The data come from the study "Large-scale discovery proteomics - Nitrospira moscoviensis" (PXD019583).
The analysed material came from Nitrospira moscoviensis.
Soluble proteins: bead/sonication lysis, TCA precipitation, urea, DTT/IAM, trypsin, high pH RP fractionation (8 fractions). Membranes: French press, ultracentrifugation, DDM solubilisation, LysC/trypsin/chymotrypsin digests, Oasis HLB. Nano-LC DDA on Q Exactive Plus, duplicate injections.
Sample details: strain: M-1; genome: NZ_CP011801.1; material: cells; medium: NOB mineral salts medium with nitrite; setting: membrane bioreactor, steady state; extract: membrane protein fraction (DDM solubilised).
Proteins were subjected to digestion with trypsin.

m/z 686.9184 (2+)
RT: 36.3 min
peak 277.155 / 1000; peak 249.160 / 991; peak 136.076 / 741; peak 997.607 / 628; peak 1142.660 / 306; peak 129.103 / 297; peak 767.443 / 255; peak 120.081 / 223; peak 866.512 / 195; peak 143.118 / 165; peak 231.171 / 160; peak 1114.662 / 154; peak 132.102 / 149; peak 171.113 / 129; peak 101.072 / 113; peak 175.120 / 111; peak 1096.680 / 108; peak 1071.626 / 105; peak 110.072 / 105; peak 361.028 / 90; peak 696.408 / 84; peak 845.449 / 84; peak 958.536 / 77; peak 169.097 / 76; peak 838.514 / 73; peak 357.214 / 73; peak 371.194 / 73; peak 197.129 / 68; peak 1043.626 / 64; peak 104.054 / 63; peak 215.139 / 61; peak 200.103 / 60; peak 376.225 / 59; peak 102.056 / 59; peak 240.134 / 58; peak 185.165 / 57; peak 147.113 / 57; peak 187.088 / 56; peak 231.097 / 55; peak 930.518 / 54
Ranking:
* YLVPSRELLAVL [almost certain, 99%]
Elemental formula: C65H109N15O17 | Calculated mass: 1371.8126 Da | Mass error: +7.0 ppm | Explained intensity: 70% | Bonds covered: 7 of 11 | Order taken from the database: Y1-L2, P4-E7
Fragment ions:
mz,ion
102.056,immonium E
132.102,y1
136.076,immonium Y
143.118,internal AV-CO
171.113,internal AV
197.129,internal VP
231.171,y2
249.160,a2
277.155,b2
376.225,b3
696.408,internal PSRELL
845.449,b7
958.536,b8
997.607,y9
1043.626,a9
1071.626,b9
1096.680,y10
1114.662,a10
1142.660,b10